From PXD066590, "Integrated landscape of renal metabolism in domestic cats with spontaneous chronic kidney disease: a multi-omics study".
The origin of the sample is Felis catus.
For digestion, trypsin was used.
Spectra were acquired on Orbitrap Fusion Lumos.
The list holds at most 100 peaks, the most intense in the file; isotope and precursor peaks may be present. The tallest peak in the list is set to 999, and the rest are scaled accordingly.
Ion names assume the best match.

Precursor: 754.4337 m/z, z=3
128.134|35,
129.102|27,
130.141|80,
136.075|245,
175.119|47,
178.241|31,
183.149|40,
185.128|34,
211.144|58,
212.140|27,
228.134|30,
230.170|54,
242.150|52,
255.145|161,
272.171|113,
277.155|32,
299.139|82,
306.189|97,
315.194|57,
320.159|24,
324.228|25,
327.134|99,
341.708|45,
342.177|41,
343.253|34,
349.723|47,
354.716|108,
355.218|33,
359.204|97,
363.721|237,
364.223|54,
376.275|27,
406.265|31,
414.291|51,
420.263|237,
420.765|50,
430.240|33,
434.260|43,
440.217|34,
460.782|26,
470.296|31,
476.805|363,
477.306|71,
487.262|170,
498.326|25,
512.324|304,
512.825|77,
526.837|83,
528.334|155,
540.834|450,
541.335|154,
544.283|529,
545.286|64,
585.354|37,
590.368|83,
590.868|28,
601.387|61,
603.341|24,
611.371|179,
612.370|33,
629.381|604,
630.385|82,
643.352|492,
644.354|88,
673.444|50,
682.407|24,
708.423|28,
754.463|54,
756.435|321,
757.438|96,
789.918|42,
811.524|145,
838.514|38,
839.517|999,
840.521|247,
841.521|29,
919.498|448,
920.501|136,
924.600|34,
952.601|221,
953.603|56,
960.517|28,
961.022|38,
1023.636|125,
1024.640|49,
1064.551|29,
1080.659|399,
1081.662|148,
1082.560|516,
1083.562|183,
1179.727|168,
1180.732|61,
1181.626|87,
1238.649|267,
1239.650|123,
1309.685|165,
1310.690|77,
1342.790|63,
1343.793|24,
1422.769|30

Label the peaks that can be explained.
- reporter, 128.134
- reporter, 130.141
- imm Y, 136.075
- y1, 175.119
- PL-CO internal, 183.149
- IA internal, 185.128
- PL internal, 211.144
- AGV internal, 228.134
- intact tag, 230.170
- IAG internal, 242.150
- y2-NH3, 255.145
- y2, 272.171
- YI internal, 277.155
- YY-CO internal, 299.139
- GVY internal, 320.159
- PLI internal, 324.228
- YY internal, 327.134
- y3-NH3, 342.177
- b1, 343.253
- y3, 359.204
- b2, 414.291
- y4, 430.240
- YYI internal, 440.217
- y5, 487.262
- b3, 528.334
- y6, 544.283
- y6 13C, 545.286
- a4, 601.387
- b4-H2O, 611.371
- b4-H2O 13C, 612.370
- b4, 629.381
- b4 13C, 630.385
- y7, 643.352
- y7 13C, 644.354
- b5-H2O, 708.423
- y8, 756.435
- y8 13C, 757.438
- a6, 811.524
- b6, 839.517
- b6 13C, 840.521
- b6 13C2, 841.521
- y9, 919.498
- y9 13C, 920.501
- a7, 924.600
- b7, 952.601
- b7 13C, 953.603
- b8, 1023.636
- b8 13C, 1024.640
- y10-H2O, 1064.551
- b9, 1080.659
- b9 13C, 1081.662
- y10, 1082.560
- y10 13C, 1083.562
- b10, 1179.727
- b10 13C, 1180.732
- y11, 1181.626
- y12, 1238.649
- y12 13C, 1239.650
- y13, 1309.685
- y13 13C, 1310.690
- b11, 1342.790
- b11 13C, 1343.793
- y14, 1422.769

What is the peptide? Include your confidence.
1. (tmt)-LANTPLIAGVYYIVGGASPR, probability 0.99